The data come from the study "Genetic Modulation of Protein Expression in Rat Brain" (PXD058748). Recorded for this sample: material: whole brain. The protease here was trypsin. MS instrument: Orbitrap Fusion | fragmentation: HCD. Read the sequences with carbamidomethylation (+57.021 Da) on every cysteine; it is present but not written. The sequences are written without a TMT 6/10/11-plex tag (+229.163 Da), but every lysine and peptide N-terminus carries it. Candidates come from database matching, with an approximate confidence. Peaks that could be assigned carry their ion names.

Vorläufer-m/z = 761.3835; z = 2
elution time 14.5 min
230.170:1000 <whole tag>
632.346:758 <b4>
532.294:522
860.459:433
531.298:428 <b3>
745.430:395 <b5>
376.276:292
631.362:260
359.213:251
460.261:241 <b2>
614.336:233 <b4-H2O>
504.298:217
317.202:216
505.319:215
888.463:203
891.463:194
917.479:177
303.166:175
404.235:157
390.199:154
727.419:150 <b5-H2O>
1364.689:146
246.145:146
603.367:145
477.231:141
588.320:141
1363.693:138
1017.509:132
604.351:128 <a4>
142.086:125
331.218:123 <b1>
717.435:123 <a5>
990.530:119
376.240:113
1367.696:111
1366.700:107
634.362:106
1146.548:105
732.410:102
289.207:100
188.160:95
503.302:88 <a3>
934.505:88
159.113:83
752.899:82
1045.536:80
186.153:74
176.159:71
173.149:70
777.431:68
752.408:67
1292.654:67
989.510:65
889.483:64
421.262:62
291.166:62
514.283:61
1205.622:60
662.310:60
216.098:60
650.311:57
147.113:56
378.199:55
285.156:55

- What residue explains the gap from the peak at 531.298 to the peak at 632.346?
  That is a gap of 101.048, so it matches threonine (T) (residue mass 101.048).

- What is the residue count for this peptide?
  11 amino acid residues.

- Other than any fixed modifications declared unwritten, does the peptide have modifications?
  Nope.

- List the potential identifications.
  TEATLEDEQTR
P(correct): 0.95
Likely co-fragmented peptide: SSQVEQEEK (2+, m/z 761.41): y1 376.276, b2 404.235, y2 505.319, b3 532.294, b4 631.362, y3 634.362, b6 888.463, y5 891.463, y6 990.530, b7 1017.509, b8 1146.548, y8 1205.622